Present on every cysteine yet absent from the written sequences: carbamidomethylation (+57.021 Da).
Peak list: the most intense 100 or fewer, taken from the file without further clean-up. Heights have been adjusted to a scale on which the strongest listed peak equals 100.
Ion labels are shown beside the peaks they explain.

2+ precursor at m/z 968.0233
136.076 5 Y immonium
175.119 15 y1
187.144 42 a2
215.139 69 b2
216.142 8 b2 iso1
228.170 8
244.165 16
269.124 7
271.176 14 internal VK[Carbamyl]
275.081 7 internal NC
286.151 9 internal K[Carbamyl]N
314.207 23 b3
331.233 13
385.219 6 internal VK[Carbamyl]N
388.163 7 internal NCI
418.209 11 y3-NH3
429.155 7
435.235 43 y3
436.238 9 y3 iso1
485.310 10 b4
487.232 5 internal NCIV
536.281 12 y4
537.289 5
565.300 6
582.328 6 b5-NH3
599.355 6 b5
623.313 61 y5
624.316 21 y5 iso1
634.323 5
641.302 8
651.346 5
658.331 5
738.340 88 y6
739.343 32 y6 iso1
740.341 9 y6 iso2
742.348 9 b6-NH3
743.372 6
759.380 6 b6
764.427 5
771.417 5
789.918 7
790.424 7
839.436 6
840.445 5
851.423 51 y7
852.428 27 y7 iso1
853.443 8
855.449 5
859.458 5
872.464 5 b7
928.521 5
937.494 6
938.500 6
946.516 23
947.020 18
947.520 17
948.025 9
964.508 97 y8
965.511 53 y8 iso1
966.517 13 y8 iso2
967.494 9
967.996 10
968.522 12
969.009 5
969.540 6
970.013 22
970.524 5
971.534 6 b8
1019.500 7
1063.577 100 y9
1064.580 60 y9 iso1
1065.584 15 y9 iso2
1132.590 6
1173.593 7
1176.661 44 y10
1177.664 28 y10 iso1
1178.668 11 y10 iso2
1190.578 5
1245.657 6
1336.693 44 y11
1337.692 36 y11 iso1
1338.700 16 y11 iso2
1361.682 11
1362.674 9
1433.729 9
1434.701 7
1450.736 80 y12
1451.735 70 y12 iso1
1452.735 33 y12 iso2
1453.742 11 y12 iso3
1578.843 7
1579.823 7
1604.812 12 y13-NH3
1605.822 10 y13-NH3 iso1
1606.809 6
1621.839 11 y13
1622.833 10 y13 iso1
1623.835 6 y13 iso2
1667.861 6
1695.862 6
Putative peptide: TLVK[Carbamyl]NCIVLIDSTPYR
Estimated confidence: 0.99
Alternatives: none
Formula: C85H143N23O26S; Theoretical neutral mass: 1934.0295 Da; Intensity explained: 78%; Backbone bonds with an ion: 13 of 15; Protein match: Small ribosomal subunit protein eS8 (RPS8, P62241); Position in protein: 95-110

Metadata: Sample species: Homo sapiens. Proteins were proteolysed with trypsin. Note that fragmentation was by HCD.